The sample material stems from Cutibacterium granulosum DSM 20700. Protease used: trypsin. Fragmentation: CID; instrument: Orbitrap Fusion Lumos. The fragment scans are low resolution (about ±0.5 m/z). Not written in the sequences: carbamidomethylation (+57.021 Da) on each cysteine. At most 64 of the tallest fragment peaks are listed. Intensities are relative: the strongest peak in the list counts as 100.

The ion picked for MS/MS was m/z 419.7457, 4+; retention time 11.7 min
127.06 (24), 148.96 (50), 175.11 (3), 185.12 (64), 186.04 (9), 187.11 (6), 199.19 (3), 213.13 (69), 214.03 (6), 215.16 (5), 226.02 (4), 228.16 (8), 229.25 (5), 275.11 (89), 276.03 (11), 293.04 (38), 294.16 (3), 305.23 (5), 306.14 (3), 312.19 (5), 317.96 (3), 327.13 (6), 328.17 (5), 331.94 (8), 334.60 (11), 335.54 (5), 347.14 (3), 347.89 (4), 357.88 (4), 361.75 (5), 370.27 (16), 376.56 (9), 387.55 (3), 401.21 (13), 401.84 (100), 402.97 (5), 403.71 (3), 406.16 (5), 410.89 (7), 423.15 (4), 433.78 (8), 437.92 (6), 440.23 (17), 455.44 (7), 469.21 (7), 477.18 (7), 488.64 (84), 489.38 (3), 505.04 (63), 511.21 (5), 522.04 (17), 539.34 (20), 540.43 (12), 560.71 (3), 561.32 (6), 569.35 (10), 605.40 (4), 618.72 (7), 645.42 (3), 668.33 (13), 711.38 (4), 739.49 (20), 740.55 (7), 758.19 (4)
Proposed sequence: IVVQVEAANSKPHKR (98%)
Formula: C73H126N24O21
Matched intensity: 42%
Precursor neutral mass: 1674.954 Da
Annotation: y1 at 175.11, a2 at 185.12, b2 at 213.13, b3 at 312.19, b7^2 at 370.27, y7^2 at 433.78, y3 or b4 at 440.23, y8^2 at 469.21, y13^3 at 488.64, y9^2 at 505.04, b5 at 539.34, y10^2 at 569.35, b6 at 668.33, b7 at 739.49, b7+i at 740.55